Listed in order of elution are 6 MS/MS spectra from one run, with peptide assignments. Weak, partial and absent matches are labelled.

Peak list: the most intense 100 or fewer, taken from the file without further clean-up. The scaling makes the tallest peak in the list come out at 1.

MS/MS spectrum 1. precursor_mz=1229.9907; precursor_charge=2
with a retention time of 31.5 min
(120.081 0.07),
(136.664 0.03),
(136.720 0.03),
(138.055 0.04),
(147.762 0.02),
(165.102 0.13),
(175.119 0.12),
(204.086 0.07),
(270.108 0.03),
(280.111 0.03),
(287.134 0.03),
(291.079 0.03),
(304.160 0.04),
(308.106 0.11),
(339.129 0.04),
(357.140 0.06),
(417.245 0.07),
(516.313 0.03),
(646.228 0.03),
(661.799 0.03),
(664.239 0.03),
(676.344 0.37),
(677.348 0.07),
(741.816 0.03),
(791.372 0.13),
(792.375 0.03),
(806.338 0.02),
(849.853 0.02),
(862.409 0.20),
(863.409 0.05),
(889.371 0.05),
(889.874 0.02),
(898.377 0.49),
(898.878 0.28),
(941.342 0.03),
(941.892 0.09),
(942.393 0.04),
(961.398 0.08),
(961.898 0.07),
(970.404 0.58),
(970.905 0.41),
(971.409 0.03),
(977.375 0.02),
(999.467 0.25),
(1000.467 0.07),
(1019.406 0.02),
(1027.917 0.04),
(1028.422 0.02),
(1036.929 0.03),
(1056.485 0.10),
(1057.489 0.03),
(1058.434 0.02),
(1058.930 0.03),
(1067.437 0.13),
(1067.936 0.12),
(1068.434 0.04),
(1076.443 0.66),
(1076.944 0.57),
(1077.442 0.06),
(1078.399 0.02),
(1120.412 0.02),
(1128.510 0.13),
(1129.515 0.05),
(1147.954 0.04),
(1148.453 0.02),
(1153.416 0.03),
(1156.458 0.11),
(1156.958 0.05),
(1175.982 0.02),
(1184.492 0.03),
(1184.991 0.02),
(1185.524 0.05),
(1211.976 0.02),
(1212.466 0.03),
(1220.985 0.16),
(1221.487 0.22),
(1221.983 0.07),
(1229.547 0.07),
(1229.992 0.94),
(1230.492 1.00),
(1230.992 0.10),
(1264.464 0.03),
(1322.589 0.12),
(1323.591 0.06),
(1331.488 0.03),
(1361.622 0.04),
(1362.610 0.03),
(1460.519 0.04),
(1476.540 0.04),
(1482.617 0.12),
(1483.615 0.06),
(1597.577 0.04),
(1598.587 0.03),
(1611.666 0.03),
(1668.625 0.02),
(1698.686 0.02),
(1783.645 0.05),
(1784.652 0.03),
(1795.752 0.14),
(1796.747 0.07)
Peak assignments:
175.12: y1 +R
304.16: y2 +E
417.25: y3 +L
516.31: y4 +V
676.34: y5 +C(+57.02)
791.37: y6 +D
862.41: y7 +A
999.47: y8 +H
1128.51: y9 +E
1322.59: y10 +H(+57.02)
661.80: y10^2
1482.62: y11 +C(+57.02)
741.82: y11^2
1611.67: y12 +E
806.34: y12^2
1698.69: y13 +S
849.85: y13^2
1795.75: y14 +P
898.38: y14^2
941.89: y15^2 +S
970.40: y16^2 +G
1027.92: y17^2 +D
1076.44: y18^2 +P
1156.46: y19^2 +C(+57.02)
308.11: b2 +FC(+57.02)
664.24: b6
977.38: b9 +PSE
1331.49: b11 +C(+57.02)H(+57.02)
1460.52: b12 +E
1597.58: b13 +H
1668.63: b14 +A
1783.65: b15 +D
287.13: y2-NH3
889.37: y14-H2O^2
961.40: y16-H2O^2
1019.41: y17-NH3^2
1067.44: y18-H2O^2
1147.95: y19-NH3^2
646.23: b6-H2O
280.11: a2
1220.99: precursor-H2O^2
1229.99: precursor^2
270.11: int PDG
357.14: int PDGS
120.08: Imm-F
677.35: y5 iso1
792.38: y6 iso1
863.41: y7 iso1
889.87: y14-H2O^2 iso1
898.88: y14^2 iso1
942.39: y15^2 iso1
961.90: y16-H2O^2 iso1
970.91: y16^2 iso1
971.41: y16^2 iso2
1000.47: y8 iso1
1028.42: y17^2 iso1
1067.94: y18-H2O^2 iso1
1068.43: y18-H2O^2 iso2
1076.94: y18^2 iso1
1077.44: y18^2 iso2
1129.52: y9 iso1
1148.45: y19-NH3^2 iso1
1156.96: y19^2 iso1
1221.49: precursor-H2O^2 iso1
1221.98: precursor-H2O^2 iso2
1230.49: precursor^2 iso1
1230.99: precursor^2 iso2
1323.59: y10 iso1
1483.62: y11 iso1
1598.59: b13 iso1
1784.65: b15 iso1
1796.75: y14 iso1
Putative peptide: FC(+57.02)PDGSPSEC(+57.02)H(+57.02)EHADC(+57.02)VLER
Posterior probability: 75%

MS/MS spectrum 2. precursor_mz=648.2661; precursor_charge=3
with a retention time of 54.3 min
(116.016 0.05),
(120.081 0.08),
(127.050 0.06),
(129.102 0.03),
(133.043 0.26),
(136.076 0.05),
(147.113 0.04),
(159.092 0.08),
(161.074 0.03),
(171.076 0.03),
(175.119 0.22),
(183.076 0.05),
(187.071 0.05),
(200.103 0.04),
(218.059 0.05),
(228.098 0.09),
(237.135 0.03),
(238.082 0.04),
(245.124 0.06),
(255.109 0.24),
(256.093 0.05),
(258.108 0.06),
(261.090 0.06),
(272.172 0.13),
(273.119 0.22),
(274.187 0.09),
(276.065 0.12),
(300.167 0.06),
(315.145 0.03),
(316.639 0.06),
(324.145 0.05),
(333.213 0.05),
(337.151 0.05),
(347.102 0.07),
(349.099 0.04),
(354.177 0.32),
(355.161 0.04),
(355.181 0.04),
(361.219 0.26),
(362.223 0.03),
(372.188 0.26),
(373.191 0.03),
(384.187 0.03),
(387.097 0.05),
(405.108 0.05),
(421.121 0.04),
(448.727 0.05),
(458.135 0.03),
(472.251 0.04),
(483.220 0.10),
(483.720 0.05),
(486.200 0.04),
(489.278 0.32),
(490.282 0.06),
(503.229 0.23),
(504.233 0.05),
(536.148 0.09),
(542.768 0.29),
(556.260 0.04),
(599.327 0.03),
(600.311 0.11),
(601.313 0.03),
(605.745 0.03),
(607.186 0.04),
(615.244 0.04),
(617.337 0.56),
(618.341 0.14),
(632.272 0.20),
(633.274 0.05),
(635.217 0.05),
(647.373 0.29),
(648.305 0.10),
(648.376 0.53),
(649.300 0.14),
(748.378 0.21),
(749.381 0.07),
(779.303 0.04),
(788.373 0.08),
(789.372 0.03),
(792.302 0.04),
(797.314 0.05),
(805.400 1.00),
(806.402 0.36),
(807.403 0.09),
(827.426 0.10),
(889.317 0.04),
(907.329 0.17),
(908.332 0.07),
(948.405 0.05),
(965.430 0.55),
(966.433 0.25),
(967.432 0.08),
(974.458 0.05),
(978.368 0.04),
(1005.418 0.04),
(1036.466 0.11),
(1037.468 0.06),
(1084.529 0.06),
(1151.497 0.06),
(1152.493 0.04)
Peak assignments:
175.12: y1 +R
274.19: y2 +V
361.22: y3 +S
489.28: y4 +Q
617.34: y5 +Q
748.38: y6 +M
805.40: y7 +G
965.43: y8 +C(+57.02)
483.22: y8^2
1036.47: y9 +A
1151.50: y10 +D
273.12: b2 +(+57.02)-NT
372.19: b3 +V
503.23: b4 +M
632.27: b5 +E
792.30: b6 +C(+57.02)
907.33: b7 +D
978.37: b8 +A
472.25: y4-NH3
599.33: y5-H2O
600.31: y5-NH3
300.17: y5-H2O^2
788.37: y7-NH3
948.41: y8-NH3
255.11: b2-H2O
256.09: b2-NH3
354.18: b3-H2O
355.16: b3-NH3
486.20: b4-NH3
615.24: b5-NH3
889.32: b7-H2O
245.12: a2
187.07: int DA
218.06: int C(+57.02)G
261.09: int ME
276.07: int C(+57.02)D
347.10: int C(+57.02)DA
349.10: int C(+57.02)GM
387.10: int EC(+57.02)D-H2O
405.11: int EC(+57.02)D
421.12: int MEC(+57.02)
536.15: int MEC(+57.02)D
133.04: Imm-C(cam)
355.18: b3-H2O iso1
362.22: y3 iso1
373.19: b3 iso1
483.72: y8^2 iso1
490.28: y4 iso1
504.23: b4 iso1
601.31: y5-NH3 iso1
618.34: y5 iso1
633.27: b5 iso1
749.38: y6 iso1
789.37: y7-NH3 iso1
806.40: y7 iso1
807.40: y7 iso2
908.33: b7 iso1
966.43: y8 iso1
967.43: y8 iso2
1037.47: y9 iso1
1152.49: y10 iso1
Putative peptide: (+57.02)-NTVMEC(+57.02)DAC(+57.02)GMQQSVR
Posterior probability: 65%

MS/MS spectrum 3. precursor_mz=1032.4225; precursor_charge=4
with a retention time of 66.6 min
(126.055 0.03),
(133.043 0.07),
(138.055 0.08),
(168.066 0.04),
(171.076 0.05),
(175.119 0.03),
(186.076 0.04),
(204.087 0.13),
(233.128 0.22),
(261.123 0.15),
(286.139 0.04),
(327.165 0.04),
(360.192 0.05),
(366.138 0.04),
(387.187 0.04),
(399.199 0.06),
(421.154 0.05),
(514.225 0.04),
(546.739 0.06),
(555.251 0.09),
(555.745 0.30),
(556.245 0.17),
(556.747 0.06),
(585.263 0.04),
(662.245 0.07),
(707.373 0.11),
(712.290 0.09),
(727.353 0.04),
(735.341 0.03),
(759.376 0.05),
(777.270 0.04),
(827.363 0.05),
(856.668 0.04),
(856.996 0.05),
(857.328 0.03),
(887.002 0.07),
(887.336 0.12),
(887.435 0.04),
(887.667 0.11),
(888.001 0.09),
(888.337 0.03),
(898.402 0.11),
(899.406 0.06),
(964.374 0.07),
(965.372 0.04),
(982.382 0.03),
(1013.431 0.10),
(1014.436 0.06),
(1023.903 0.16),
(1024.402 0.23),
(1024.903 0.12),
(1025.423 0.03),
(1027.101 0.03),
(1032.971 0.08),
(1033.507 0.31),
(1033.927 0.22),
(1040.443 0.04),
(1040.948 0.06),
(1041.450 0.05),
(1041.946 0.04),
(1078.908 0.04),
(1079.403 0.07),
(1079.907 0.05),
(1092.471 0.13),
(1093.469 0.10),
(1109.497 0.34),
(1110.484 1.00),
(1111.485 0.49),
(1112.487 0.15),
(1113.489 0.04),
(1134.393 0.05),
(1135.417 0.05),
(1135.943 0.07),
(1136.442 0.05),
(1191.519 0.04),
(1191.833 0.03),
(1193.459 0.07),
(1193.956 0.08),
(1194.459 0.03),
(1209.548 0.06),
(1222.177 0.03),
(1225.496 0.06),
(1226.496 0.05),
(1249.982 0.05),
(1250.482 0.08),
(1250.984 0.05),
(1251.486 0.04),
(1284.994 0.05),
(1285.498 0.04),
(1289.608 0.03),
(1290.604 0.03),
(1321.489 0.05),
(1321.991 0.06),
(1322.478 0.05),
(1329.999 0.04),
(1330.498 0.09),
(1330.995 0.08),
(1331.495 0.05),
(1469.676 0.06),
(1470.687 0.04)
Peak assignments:
399.20: y3 +HDK
514.23: y4 +D
585.26: y5 +A
827.36: y7 +NQ
898.40: y8 +A
1109.50: y10 +PN
555.25: y10^2
286.14: b3 +IGD
387.19: b4 +T
662.25: b6 +C(+57.02)D
777.27: b7 +N(+0.98)
1134.39: b10 +NQD
1078.91: b19^2
1249.98: b22^2 +LDN
1330.00: b23^2 +C(+57.02)
1092.47: y10-NH3
546.74: y10-NH3^2
1321.49: b23-NH3^2
360.19: int PYV
421.15: int C(+57.02)PY
133.04: Imm-C(cam)
899.41: y8 iso1
1079.40: b19^2 iso1
1079.91: b19^2 iso2
1093.47: y10-NH3 iso1
1250.48: b22^2 iso1
1250.98: b22^2 iso2
1251.49: b22^2 iso3
1321.99: b23-NH3^2 iso1
1330.50: b23^2 iso1
1331.00: b23^2 iso2
1331.50: b23^2 iso3
Putative peptide: IGDTC(+57.02)DN(+0.98)NQDIDEDGHQNNLDNC(+57.02)PYVPNANQADHDK
Posterior probability: 75%
Other candidates: IGDTC(+57.02)DNN(+0.98)QDIDEDGHQNNLDNC(+57.02)PYVPNANQADHDK, 15%; IGDTC(+57.02)DNNQDIDEDGHQNNLDNC(+57.02)PYVPN(+0.98)ANQADHDK, 5%

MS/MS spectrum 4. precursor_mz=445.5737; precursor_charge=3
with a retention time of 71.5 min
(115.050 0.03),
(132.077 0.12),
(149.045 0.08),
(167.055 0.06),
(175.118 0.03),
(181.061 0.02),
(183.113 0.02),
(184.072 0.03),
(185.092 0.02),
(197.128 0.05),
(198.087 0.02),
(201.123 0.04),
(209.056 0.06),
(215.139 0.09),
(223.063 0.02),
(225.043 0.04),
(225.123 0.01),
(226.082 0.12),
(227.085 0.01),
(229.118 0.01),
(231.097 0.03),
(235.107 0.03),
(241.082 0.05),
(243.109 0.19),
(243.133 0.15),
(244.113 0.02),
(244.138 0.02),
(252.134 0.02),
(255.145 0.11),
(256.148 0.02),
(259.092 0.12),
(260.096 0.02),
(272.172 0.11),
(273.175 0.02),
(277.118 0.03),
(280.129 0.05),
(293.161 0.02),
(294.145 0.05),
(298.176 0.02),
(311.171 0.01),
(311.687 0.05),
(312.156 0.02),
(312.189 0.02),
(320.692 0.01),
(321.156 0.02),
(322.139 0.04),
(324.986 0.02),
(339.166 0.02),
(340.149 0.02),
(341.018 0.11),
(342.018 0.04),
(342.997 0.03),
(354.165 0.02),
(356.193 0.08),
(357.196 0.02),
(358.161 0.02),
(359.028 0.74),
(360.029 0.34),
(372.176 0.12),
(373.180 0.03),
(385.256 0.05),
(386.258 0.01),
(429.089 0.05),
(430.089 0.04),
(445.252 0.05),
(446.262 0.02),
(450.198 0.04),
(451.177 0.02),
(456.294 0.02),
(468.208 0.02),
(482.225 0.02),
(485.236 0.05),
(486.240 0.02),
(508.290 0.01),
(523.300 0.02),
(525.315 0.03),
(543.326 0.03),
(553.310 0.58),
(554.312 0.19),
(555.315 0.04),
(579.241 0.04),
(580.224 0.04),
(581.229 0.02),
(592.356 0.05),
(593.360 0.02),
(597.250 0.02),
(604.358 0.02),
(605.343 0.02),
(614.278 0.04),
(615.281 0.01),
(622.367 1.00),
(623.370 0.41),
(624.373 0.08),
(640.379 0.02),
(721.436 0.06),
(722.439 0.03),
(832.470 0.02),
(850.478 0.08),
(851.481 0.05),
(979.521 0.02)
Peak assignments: -
Putative peptide: unassigned

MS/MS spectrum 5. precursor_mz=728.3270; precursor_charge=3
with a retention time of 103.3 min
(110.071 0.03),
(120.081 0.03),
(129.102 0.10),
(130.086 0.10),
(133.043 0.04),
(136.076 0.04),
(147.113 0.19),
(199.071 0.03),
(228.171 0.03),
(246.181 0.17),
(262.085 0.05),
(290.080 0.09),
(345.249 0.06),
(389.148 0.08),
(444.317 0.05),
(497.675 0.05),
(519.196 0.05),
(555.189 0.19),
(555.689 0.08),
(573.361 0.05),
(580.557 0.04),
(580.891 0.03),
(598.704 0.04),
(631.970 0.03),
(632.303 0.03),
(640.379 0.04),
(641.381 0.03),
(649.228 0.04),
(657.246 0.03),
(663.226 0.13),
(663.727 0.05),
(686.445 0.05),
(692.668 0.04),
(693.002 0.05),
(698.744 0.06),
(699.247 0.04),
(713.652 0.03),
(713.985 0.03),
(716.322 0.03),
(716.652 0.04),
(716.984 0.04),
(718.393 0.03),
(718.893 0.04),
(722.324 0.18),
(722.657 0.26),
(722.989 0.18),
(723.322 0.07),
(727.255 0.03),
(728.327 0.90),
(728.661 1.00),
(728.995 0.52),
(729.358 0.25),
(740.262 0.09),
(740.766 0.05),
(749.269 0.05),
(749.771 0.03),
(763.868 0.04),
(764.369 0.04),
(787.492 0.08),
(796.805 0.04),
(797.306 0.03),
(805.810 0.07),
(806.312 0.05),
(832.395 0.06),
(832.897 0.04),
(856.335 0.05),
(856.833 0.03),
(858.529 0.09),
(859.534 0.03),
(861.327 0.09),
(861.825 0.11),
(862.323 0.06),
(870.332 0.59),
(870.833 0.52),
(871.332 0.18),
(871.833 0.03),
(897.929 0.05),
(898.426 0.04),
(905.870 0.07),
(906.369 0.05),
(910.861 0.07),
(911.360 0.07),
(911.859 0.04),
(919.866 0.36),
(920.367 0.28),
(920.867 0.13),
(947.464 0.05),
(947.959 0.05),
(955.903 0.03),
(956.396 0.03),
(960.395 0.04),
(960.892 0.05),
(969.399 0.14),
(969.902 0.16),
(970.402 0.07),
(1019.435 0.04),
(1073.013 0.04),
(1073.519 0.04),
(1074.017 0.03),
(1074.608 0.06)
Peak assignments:
147.11: y1 +K
246.18: y2 +V
345.25: y3 +V
444.32: y4 +V
573.36: y5 +E
686.45: y6 +L
787.49: y7 +T
858.53: y8 +A
1074.61: y10 +SE
763.87: y14^2
832.40: y15^2 +H
631.97: y17^3 +VM
290.08: b2 +C(+57.02)E
389.15: b3 +V
657.25: b5 +MH
497.68: b8^2 +GIE(+37.95)
555.19: b9^2 +D
598.70: b10^2 +S
663.23: b11^2 +E
698.74: b12^2 +A
749.27: b13^2 +T
805.81: b14^2 +L
870.33: b15^2 +E
919.87: b16^2 +V
969.40: b17^2 +V
129.10: y1-H2O
130.09: y1-NH3
228.17: y2-H2O
740.26: b13-H2O^2
796.81: b14-H2O^2
861.33: b15-H2O^2
910.86: b16-H2O^2
960.40: b17-H2O^2
133.04: a1
262.09: a2
722.32: precursor-H2O^3
728.33: precursor^3
110.07: Imm-H
555.69: b9^2 iso1
632.30: y17^3 iso1
663.73: b11^2 iso1
699.25: b12^2 iso1
722.66: precursor-H2O^3 iso1
722.99: precursor-H2O^3 iso2
723.32: precursor-H2O^3 iso3
728.66: precursor^3 iso1
729.00: precursor^3 iso2
740.77: b13-H2O^2 iso1
749.77: b13^2 iso1
764.37: y14^2 iso1
797.31: b14-H2O^2 iso1
806.31: b14^2 iso1
832.90: y15^2 iso1
859.53: y8 iso1
861.83: b15-H2O^2 iso1
862.32: b15-H2O^2 iso2
870.83: b15^2 iso1
871.33: b15^2 iso2
871.83: b15^2 iso3
911.36: b16-H2O^2 iso1
911.86: b16-H2O^2 iso2
920.37: b16^2 iso1
920.87: b16^2 iso2
960.89: b17-H2O^2 iso1
969.90: b17^2 iso1
970.40: b17^2 iso2
Putative peptide: C(+57.02)EVMHGIEDSEATLEVVVK with a calcium ion in place of two protons (+37.947 Da); the site is not settled
Posterior probability: 90%

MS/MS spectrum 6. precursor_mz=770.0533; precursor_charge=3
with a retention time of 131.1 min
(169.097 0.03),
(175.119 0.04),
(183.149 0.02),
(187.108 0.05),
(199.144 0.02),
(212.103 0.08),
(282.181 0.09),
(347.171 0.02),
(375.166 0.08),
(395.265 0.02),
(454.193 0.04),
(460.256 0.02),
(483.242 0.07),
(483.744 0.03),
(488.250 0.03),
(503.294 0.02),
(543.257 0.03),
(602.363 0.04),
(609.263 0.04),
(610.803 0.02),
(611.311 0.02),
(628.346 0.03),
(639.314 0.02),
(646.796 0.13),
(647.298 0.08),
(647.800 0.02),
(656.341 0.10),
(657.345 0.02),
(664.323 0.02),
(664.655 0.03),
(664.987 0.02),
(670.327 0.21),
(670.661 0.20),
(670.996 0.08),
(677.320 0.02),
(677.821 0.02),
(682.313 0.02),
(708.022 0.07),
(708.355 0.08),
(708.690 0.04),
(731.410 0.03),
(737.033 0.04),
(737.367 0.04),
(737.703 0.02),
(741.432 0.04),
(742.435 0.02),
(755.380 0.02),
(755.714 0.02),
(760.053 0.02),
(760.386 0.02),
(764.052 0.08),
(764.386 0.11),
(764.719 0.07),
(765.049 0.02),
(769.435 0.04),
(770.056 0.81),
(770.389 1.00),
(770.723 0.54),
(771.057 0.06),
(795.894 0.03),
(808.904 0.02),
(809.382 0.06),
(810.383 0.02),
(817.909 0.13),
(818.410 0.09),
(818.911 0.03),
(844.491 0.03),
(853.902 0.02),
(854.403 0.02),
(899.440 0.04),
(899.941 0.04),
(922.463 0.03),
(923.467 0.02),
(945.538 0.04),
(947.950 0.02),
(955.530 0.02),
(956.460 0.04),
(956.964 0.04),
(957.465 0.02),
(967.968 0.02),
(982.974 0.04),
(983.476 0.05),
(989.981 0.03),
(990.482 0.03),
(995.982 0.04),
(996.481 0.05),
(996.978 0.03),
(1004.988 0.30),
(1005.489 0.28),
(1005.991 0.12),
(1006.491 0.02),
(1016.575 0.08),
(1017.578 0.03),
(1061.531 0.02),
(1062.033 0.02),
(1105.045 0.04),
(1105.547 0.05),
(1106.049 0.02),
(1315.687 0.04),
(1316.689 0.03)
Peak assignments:
175.12: y1 +R
503.29: y4 +QSL
602.36: y5 +V
731.41: y6 +E
844.49: y7 +L
945.54: y8 +T
1016.58: y9 +A
677.32: y12^2 +PSD(+37.95)
817.91: y15^2 +PAI
899.44: y16^2 +Y
956.46: y17^2 +N
1004.99: y18^2 +P
670.33: y18^3
1061.53: y19^2 +L
708.02: y19^3
1105.05: y20^2 +S
737.03: y20^3
187.11: b2 +VS
955.53: b9
808.90: y15-H2O^2
947.95: y17-NH3^2
995.98: y18-H2O^2
996.48: y18-NH3^2
169.10: b2-H2O
282.18: b3-H2O
656.34: b6-H2O
764.05: precursor-H2O^3
770.06: precursor^3
212.10: int PN
375.17: int PNY
488.25: int LPNY
543.26: int PNYPA
657.35: b6-H2O iso1
670.66: y18^3 iso1
671.00: y18^3 iso2
677.82: y12^2 iso1
708.36: y19^3 iso1
708.69: y19^3 iso2
737.37: y20^3 iso1
737.70: y20^3 iso2
764.39: precursor-H2O^3 iso1
764.72: precursor-H2O^3 iso2
765.05: precursor-H2O^3 iso3
770.39: precursor^3 iso1
770.72: precursor^3 iso2
771.06: precursor^3 iso3
818.41: y15^2 iso1
818.91: y15^2 iso2
899.94: y16^2 iso1
956.96: y17^2 iso1
957.47: y17^2 iso2
996.98: y18-NH3^2 iso1
1005.49: y18^2 iso1
1005.99: y18^2 iso2
1006.49: y18^2 iso3
1017.58: y9 iso1
1062.03: y19^2 iso1
1105.55: y20^2 iso1
1106.05: y20^2 iso2
Putative peptide: VSLPNYPAIPSDATLEVQSLR + a calcium ion in place of two protons (+37.947 Da) (site open)
Posterior probability: 90%

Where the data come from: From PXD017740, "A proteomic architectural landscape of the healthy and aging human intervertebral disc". Sample organism: Homo sapiens. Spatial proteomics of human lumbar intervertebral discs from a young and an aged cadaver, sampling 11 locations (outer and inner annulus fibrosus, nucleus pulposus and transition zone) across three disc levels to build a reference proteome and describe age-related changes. Experimental condition: material: intervertebral disc; extract: 4M guanidine hydrochloride extract, tryptic peptides; fraction: high pH reversed-phase fraction 2. The proteins were cleaved with trypsin. MS/MS on Orbitrap Fusion Lumos, fragmentation by HCD.